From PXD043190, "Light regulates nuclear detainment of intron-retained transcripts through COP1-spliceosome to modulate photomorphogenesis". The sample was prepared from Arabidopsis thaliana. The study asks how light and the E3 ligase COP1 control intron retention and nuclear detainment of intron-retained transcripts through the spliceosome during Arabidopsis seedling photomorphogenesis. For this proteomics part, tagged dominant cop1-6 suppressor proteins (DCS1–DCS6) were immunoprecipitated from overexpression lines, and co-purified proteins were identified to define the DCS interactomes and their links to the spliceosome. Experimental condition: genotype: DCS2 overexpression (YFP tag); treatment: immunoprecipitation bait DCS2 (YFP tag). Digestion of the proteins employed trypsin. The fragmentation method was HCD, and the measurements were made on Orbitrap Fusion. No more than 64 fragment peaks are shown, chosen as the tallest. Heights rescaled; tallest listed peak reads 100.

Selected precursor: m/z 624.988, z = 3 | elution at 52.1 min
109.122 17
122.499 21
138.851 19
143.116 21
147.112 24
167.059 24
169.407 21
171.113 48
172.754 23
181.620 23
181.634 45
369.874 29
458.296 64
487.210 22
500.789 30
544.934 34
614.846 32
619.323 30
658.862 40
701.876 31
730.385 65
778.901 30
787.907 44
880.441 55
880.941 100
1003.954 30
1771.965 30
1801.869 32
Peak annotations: 147.112 = y1+ | 458.296 = y4+ | 500.789 = y9++ | 614.846 = y11++ | 701.876 = y13++ | 730.385 = y14++ | 880.441 = y17++ | 171.113 = b2+ | 778.901 = y15-NH3++ | 143.116 = a2+ | 619.323 = precursor-NH3+++ | 880.941 = y17++ M+1
Best candidate: LGENGSSLDVGEKEPTIK, 0.90
Modified residues: none
Theoretical neutral mass: 1871.9476 Da
Bond coverage: 8 of 17
Order not shown by the fragments: E3-N4, L8-D9, V10-E14, P15-I17